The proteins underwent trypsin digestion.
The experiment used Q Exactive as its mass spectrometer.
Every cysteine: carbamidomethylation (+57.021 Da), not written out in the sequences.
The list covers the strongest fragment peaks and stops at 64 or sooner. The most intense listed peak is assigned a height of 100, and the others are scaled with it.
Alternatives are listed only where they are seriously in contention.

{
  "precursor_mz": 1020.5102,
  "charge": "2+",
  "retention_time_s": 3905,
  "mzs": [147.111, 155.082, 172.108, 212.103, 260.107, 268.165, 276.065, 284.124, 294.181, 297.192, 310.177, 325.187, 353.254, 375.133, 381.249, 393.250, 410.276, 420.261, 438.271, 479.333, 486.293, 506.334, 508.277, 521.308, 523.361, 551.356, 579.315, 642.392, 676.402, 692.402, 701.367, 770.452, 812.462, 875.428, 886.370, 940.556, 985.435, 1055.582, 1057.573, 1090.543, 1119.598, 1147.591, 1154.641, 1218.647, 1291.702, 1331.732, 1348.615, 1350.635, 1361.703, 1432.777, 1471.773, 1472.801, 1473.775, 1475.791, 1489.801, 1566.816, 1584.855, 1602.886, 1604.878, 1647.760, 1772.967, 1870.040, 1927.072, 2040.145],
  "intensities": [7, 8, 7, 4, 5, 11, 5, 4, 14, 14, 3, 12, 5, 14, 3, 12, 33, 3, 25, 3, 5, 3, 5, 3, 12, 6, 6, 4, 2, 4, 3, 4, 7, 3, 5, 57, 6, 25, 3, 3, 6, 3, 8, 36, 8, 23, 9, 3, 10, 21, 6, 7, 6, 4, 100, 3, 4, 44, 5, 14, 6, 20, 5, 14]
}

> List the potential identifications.
VCDVSSTHVSYLIADVFK, probability 0.99

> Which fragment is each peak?
147.111 -> y1, 260.107 -> b2, 294.181 -> y2, 375.133 -> b3, 393.250 -> y3, 508.277 -> y4, 579.315 -> y5, 692.402 -> y6, 886.370 -> b8, 985.435 -> b9, 1055.582 -> y9, 1154.641 -> y10, 1291.702 -> y11, 1348.615 -> b12, 1566.816 -> y14, 1647.760 -> b15
Probable second peptide in the scan: LGPGLIGTIYDGIQRPLEK, 2+, precursor 1020.57. Ions: 268.165 -> b3, 325.187 -> b4, 438.271 -> b5, 486.293 -> y4, 551.356 -> b6, 642.392 -> y5, 770.452 -> y6, 940.556 -> y8, 1218.647 -> y10, 1331.732 -> y11, 1432.777 -> y12, 1489.801 -> y13, 1602.886 -> y14, 1870.040 -> y17, 1927.072 -> y18